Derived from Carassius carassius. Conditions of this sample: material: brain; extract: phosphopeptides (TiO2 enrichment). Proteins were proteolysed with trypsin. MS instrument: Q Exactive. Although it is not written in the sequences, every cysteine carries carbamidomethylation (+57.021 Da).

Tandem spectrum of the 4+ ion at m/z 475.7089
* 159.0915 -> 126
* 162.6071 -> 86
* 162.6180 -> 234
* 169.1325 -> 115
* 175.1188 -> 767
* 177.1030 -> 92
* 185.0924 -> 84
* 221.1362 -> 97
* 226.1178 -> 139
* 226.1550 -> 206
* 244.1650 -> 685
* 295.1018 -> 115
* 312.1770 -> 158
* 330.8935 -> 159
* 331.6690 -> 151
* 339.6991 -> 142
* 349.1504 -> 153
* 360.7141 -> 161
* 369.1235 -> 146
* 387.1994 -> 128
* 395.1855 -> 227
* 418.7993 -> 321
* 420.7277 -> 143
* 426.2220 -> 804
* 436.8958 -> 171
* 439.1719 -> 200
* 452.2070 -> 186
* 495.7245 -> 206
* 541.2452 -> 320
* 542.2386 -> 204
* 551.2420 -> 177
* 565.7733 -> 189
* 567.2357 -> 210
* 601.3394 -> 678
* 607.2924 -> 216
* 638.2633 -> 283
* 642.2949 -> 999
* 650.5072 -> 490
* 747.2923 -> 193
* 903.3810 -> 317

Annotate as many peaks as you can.
* 175.1188 = y1+ +R
* 312.1770 = y2+ +H
* 426.2220 = y3+ +N
* 541.2452 = y4+ +D
* 642.2949 = y5+ +T
* 395.1855 = y6++ +F
* 452.2070 = y8++ +GG
* 495.7245 = y9++ +S
* 439.1719 = b3+ +DWH
* 567.2357 = b5+ +GA
* 638.2633 = b6+ +A
* 551.2420 = y10-NH3++
* 349.1504 = internal SGGF
* 159.0915 = immonium W

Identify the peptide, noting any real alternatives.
{"DWHGAAGSQSGGFTDNHR": "confident, 99%"}

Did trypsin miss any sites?
Zero missed sites.